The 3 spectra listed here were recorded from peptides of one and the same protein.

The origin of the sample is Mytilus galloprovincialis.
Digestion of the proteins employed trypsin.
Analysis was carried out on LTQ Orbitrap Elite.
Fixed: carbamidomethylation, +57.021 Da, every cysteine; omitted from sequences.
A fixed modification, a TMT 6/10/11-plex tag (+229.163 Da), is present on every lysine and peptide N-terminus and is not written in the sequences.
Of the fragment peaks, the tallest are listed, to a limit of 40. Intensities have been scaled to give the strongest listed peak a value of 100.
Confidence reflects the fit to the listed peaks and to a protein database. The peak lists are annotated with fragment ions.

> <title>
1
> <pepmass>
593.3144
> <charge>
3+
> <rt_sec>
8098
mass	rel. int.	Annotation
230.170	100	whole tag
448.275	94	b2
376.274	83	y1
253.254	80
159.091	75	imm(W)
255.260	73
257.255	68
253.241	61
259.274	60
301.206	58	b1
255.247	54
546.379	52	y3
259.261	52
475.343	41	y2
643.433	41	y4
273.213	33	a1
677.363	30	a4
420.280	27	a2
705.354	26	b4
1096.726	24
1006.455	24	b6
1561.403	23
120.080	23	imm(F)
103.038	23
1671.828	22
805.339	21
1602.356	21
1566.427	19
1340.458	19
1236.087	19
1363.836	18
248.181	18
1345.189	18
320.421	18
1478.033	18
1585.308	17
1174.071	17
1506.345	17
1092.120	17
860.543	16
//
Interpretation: AFPCWDEPAVK
Estimated confidence: 0.99

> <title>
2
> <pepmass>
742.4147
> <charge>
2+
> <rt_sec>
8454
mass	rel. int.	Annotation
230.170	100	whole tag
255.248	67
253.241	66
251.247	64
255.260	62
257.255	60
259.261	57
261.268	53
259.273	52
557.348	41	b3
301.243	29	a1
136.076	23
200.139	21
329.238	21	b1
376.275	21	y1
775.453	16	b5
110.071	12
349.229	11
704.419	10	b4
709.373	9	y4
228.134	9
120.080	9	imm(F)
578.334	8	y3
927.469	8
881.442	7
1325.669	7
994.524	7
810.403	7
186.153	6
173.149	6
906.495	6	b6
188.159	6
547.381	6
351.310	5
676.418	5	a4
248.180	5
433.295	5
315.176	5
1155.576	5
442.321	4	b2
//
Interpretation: VLDFAMSDK
Estimated confidence: 0.99

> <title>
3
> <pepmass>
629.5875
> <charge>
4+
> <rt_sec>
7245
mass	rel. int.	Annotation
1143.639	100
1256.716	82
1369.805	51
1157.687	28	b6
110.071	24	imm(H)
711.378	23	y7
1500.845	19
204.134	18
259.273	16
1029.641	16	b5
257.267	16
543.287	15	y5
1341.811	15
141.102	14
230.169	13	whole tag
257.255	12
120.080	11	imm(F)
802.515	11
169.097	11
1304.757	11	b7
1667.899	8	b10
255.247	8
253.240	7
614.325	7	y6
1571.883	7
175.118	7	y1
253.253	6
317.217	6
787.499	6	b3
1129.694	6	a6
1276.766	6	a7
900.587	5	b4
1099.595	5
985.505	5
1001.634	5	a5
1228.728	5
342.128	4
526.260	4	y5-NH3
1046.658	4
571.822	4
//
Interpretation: AKEIEQFFTDHPAPAAER
Estimated confidence: 0.99

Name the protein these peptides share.
Aminopeptidase (MGAL_10B019629, A0A8B6D196).

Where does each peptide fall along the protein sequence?
AFPCWDEPAVK (214-224), VLDFAMSDK (821-829), AKEIEQFFTDHPAPAAER (890-907).

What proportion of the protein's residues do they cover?
Coverage by residue: 38 of 939 (4%).